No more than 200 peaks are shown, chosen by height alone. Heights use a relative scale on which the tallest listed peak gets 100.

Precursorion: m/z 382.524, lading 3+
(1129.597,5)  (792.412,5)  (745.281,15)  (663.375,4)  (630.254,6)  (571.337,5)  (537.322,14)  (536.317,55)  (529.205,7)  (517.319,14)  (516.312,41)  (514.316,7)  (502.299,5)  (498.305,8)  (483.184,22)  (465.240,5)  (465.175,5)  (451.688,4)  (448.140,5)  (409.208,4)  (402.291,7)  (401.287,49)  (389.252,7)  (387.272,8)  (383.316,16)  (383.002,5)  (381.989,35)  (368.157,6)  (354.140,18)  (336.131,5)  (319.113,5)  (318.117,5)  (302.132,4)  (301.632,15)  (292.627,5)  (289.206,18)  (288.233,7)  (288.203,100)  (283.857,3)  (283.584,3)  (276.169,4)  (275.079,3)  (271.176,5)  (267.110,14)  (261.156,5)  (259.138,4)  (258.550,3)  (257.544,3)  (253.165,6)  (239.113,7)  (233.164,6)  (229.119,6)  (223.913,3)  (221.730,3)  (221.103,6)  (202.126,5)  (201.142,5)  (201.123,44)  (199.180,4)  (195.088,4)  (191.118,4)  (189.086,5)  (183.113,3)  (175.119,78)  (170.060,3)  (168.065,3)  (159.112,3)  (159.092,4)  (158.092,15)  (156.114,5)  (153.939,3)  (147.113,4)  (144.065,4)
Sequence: DTHEFDLLR
Certainty: very high
Calculated mass: 1144.5513 Da; Explained intensity: 63%; Cleavages seen: 7 of 8; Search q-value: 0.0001; Source protein: Zinc finger protein 277 (Zfp277, A0A8I5ZM30); Species: Rattus norvegicus; Measured neutral mass: 1144.550 Da; Order taken from the database: D1-T2
Annotation:
175.119 → y1 +R
288.203 → y2 +L
401.287 → y3 +L
516.312 → y4 +D
663.375 → y5 +F
792.412 → y6 +E
465.240 → y7++ +H
354.140 → b3 +DTH
483.184 → b4 +E
630.254 → b5 +F
745.281 → b6 +D
158.092 → y1-NH3
271.176 → y2-NH3
498.305 → y4-H2O
336.131 → b3-H2O
465.175 → b4-H2O
189.086 → a2
201.123 → int(DL-CO)
221.103 → int(TH-H2O)
229.119 → int(DL)
239.113 → int(TH)
267.110 → int(HE)
368.157 → int(THE)
529.205 → int(HEFD)
202.126 → int(DL-CO) isotope
289.206 → y2 isotope
402.291 → y3 isotope
517.319 → y4 isotope

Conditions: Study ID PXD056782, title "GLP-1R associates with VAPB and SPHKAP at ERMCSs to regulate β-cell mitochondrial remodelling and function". The sample is from Rattus norvegicus. Recorded for this sample: material: beta cell line (insulinoma cells); extract: anti-FLAG co-immunoprecipitate, on-bead tryptic digest. Peptides were produced with trypsin as the protease. Acquisition: HCD on Q Exactive.